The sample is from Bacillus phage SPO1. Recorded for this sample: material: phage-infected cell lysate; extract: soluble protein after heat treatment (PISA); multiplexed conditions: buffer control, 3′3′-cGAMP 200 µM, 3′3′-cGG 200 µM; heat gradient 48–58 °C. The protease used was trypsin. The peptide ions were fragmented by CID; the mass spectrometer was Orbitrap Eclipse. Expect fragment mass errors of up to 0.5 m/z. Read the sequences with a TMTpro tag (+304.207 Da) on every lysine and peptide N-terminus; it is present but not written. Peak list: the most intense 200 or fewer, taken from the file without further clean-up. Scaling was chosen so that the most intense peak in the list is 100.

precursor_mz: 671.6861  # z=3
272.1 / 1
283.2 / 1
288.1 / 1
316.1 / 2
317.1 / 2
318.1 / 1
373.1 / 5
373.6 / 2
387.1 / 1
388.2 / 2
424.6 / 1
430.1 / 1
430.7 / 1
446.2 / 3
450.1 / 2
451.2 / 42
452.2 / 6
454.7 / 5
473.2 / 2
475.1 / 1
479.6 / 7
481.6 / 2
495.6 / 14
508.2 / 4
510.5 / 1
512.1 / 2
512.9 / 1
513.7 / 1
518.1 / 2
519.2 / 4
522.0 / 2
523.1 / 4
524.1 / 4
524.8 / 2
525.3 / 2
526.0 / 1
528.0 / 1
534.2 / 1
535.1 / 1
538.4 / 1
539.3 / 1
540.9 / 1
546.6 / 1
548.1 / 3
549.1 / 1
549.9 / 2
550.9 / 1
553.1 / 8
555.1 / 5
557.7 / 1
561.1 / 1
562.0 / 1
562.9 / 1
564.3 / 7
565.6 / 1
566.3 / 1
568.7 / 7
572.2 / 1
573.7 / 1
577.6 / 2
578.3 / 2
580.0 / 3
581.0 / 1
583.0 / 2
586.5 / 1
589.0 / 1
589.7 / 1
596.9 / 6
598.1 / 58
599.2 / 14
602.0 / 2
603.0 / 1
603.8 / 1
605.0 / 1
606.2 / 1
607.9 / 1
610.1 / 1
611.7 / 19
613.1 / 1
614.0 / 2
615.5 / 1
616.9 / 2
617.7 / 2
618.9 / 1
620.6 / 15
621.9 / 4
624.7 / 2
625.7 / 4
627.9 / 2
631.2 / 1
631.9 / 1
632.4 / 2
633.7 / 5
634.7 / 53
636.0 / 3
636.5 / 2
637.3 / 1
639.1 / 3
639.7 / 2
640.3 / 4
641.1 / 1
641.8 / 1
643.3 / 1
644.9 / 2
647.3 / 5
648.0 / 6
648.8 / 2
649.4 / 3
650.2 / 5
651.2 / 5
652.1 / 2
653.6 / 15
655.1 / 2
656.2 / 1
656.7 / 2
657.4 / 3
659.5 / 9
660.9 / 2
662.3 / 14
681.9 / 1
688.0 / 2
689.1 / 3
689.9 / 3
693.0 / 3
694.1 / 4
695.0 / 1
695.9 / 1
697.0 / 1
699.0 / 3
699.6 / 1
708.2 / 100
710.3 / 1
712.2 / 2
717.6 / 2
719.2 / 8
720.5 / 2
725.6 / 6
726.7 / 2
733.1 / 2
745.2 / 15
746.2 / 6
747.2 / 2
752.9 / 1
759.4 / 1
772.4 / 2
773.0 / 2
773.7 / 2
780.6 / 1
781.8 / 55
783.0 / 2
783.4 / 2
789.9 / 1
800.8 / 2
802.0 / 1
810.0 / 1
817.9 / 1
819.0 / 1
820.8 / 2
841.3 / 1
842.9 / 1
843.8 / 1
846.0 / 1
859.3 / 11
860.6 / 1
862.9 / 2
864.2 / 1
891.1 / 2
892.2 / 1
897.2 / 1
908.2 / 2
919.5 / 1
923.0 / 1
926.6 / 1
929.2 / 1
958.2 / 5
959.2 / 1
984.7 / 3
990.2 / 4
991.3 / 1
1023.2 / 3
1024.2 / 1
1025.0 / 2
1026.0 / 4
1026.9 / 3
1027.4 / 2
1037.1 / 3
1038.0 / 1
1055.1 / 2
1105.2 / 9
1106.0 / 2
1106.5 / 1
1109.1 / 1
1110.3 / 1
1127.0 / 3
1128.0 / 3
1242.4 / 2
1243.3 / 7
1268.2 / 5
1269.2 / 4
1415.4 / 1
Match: EGEVN[Deamidated]GVDYFFK
ID confidence: fairly confident
Alternatives: none close
PTMs: deamidation on N5
Elemental formula: C81[13C]14H139N15[15N]4O28
Theoretical neutral mass: 2012.0388 Da
Error: -1.2 ppm
Matched intensity: 46%
Cleavages seen: 6 of 11
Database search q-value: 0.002
Observed mass: 2012.036 Da
Order not shown by the fragments: E1-V4, N5-V7
Labelled peaks: 708.2 b10++, 598.1 y2+, 781.8 b11++, 634.7 b9++, 451.2 y1+, 745.2 y3+, 599.2 y2+ 13C, 495.6 b7++, 1105.2 b8+, 719.2 b4+, 746.2 y3+ 13C, 452.2 y1+ 13C, 990.2 b7+, 1023.2 y5+, 1106.0 b8+ 13C, 1024.2 y5+ 13C, 991.3 b7+ 13C